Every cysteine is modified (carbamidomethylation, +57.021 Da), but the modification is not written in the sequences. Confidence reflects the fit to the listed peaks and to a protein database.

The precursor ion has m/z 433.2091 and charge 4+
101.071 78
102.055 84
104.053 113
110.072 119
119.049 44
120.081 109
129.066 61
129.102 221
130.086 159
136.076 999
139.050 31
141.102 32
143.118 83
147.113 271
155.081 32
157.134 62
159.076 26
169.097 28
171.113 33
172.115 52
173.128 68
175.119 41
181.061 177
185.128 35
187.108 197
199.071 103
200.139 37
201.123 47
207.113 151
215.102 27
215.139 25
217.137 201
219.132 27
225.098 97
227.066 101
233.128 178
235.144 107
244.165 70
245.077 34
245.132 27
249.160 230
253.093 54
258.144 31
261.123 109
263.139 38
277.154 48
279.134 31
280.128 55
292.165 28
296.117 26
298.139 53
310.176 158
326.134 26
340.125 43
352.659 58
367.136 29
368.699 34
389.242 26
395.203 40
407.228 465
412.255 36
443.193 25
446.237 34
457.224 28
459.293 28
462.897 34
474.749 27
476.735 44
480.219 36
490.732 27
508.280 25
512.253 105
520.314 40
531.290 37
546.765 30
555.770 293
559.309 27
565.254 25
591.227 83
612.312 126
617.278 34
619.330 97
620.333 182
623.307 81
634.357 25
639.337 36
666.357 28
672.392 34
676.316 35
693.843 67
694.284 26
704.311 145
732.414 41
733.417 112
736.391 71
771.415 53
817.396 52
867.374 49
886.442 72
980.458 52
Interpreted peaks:
- y1, 147.113
- y2, 310.176
- y3, 407.228
- y4, 520.314
- y5, 634.357
- y6, 771.415
- y7, 886.442
- y8 2+, 512.253
- y9 2+, 555.770
- y10 2+, 612.312
- y11 2+, 693.843
- y11 3+, 462.897
- b2, 245.077
- y1-H2O, 129.102
- y1-NH3, 130.086
- y2-H2O, 292.165
- y9-H2O 2+, 546.765
- b2-H2O, 227.066
- b3-H2O, 326.134
- a1, 102.055
- internal-SHD, 340.125
- internal-DHN, 367.136
- internal-DHNI, 480.219
- imm(H), 110.072
- imm(Y), 136.076
Rank 1: EDVYLSHDHNIPYK, very high, 99%
Chemical formula: C78H112N20O25 | Calculated monoisotopic mass: 1728.8107 Da | Intensity explained: 43% | Protein: Protein-tyrosine kinase 6 (PTK6, Q13882) | Position in protein: 339-352 | Protein's organism: Homo sapiens | Order not shown by the fragments: E1-D2

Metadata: The origin of the sample is Homo sapiens. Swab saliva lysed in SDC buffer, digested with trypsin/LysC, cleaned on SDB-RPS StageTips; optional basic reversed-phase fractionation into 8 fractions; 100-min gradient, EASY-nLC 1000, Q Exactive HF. Sample conditions: material: saliva; clinical group: healthy; fraction: 5. For digestion, trypsin was used. Fragmentation: HCD.